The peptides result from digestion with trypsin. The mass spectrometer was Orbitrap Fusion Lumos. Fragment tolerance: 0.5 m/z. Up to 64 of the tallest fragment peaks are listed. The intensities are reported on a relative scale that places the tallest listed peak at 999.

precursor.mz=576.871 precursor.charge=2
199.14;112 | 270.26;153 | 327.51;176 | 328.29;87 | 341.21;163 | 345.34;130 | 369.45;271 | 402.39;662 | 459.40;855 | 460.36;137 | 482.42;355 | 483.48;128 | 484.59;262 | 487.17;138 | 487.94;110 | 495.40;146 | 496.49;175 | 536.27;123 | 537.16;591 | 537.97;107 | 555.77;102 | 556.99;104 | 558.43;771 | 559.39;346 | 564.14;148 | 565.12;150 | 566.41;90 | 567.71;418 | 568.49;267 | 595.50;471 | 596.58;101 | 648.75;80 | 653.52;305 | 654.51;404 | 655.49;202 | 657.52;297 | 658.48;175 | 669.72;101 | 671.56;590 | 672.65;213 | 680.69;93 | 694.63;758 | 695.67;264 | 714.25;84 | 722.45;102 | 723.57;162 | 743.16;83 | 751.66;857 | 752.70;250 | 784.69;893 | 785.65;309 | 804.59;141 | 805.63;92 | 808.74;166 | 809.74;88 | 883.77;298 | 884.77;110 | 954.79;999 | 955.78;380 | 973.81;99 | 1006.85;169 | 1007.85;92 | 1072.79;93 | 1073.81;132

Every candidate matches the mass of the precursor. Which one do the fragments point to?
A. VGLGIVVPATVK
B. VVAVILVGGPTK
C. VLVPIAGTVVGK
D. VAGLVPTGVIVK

Pick B, VVAVILVGGPTK. Tally of matched b and y ions: 4 for A, 17 for B, 3 for C and 4 for D.

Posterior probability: 99%
Assigned peaks: 199.14 = b2 | 270.26 = b3 | 345.34 = y3 | 369.45 = b4 | 402.39 = y4 | 459.40 = y5 | 460.36 = y5 isotope | 482.42 = b5 | 483.48 = b5 isotope | 558.43 = y6 | 559.39 = y6 isotope | 567.71 = precursor-H2O++ | 595.50 = b6 | 596.58 = b6 isotope | 671.56 = y7 | 672.65 = y7 isotope | 694.63 = b7 | 695.67 = b7 isotope | 751.66 = b8 | 752.70 = b8 isotope | 784.69 = y8 | 785.65 = y8 isotope | 808.74 = b9 | 809.74 = b9 isotope | 883.77 = y9 | 884.77 = y9 isotope | 954.79 = y10 | 955.78 = y10 isotope | 1006.85 = b11 | 1007.85 = b11 isotope